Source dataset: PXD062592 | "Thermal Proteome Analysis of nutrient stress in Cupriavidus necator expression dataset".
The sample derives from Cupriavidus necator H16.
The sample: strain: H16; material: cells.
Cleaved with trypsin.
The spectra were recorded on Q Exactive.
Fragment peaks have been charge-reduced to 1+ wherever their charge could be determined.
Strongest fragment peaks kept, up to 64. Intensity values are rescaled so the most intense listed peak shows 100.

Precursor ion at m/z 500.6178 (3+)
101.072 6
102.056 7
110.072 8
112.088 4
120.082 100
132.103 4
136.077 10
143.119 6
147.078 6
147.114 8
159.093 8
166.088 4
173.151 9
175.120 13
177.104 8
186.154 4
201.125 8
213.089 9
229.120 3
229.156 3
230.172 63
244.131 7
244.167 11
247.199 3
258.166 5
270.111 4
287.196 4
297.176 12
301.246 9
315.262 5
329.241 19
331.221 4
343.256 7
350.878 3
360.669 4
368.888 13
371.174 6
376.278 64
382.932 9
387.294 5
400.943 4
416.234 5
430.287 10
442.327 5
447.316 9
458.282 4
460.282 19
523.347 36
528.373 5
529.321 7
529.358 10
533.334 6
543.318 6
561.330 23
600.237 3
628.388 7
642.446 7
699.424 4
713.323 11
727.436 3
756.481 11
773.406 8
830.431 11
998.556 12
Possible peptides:
#1 (tmt)-VMTPDGFFK(tmt): 99%
Modifications: a TMT 6/10/11-plex tag on the N-terminus and a TMT 6/10/11-plex tag on K9 | Formula: C65[13C]8H112N12[15N]2O17S | Monoisotopic mass: 1498.8260 Da | Precursor mass error: +3.7 ppm | Backbone bonds with an ion: 7 of 8 | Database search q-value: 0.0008 | Protein match: Long-chain-fatty-acid--CoA ligase (fadD3, Q0K6K9) | Protein positions: 431-439 | Measured neutral mass: 1498.832 Da | Order taken from the database: P4-D5
Interpreted peaks: 120.082 [Imm-F]; 376.278 [y1+]; 230.172 [intact tag]; 523.347 [y2+]; 561.330 [b3+]; 460.282 [b2+]; 329.241 [b1+]; 830.431 [b6+]; 301.246 [a1+]; 213.089 [int. PD]; 773.406 [b5+]; 543.318 [b3-H2O+]; 533.334 [a3+]; 270.111 [int. PDG]; 727.436 [y4+]